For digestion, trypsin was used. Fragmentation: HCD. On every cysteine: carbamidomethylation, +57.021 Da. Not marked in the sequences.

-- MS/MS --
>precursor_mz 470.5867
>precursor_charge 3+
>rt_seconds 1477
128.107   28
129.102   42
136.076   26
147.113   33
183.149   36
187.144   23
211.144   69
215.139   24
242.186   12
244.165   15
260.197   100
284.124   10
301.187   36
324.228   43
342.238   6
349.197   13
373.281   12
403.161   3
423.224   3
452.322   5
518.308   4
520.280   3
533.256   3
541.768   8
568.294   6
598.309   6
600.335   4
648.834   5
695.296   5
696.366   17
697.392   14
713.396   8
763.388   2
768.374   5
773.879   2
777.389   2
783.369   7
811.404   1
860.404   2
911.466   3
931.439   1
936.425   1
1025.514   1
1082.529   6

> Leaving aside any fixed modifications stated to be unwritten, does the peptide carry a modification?
The answer is no.

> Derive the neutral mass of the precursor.
M = (m/z − 1.00728) × 3 = 1408.738 Da.

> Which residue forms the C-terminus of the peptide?
K (lysine).

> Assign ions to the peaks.
129.102 [y1-H2O] | 147.113 [y1] | 187.144 [a2] | 215.139 [b2] | 423.224 [y3] | 533.256 [y9-NH3++] | 541.768 [y9++] | 598.309 [y10++] | 648.834 [y11++] | 783.369 [y6] | 911.466 [y7] | 1025.514 [y8] | 1082.529 [y9]

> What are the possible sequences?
{"ITIGNKTCVFEK": "secure, 99%"}

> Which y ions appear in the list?
y1, y3, y6, y7, y8, y9, y10 and y11.

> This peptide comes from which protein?
Acetyl-CoA carboxylase 1 (ACACA, Q13085), residues 736 to 747 (other genes whose proteins hold it: 1).